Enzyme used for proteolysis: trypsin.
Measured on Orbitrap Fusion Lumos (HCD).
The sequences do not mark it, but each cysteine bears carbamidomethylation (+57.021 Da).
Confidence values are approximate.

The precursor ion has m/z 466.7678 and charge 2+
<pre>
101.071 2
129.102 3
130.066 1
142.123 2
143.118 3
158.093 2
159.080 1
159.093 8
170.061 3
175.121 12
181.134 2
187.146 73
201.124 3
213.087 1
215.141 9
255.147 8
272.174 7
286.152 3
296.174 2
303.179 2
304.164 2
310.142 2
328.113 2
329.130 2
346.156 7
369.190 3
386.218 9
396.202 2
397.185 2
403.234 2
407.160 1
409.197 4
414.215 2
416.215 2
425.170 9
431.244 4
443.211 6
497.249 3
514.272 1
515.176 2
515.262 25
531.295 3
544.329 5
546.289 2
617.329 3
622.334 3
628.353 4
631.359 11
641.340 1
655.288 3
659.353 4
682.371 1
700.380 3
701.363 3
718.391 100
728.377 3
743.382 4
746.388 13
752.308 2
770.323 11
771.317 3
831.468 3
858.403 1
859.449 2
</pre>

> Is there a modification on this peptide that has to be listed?
None to report.

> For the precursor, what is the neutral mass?
Neutral mass = 2 × (m/z − 1.00728) = 931.521 Da.

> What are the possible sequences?
TISSLQQR [0.99]

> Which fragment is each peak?
* 175.121 = y1 +R
* 303.179 = y2 +Q
* 431.244 = y3 +Q
* 544.329 = y4 +L
* 631.359 = y5 +S
* 718.391 = y6 +S
* 831.468 = y7 +I
* 215.141 = b2 +TI
* 158.093 = y1-17
* 286.152 = y2-17
* 414.215 = y3-17
* 700.380 = y6-18
* 701.363 = y6-17
* 187.146 = a2
* 201.124 = IS internal
* 416.215 = SSLQ internal
* 101.071 = immonium Q
Probably mixed in: KGCPPDDIENPR (3+, m/z 466.56): y2 272.174, b3 346.156, y3 386.218, b4 443.211, y4 515.262, b7 770.323, y7 858.403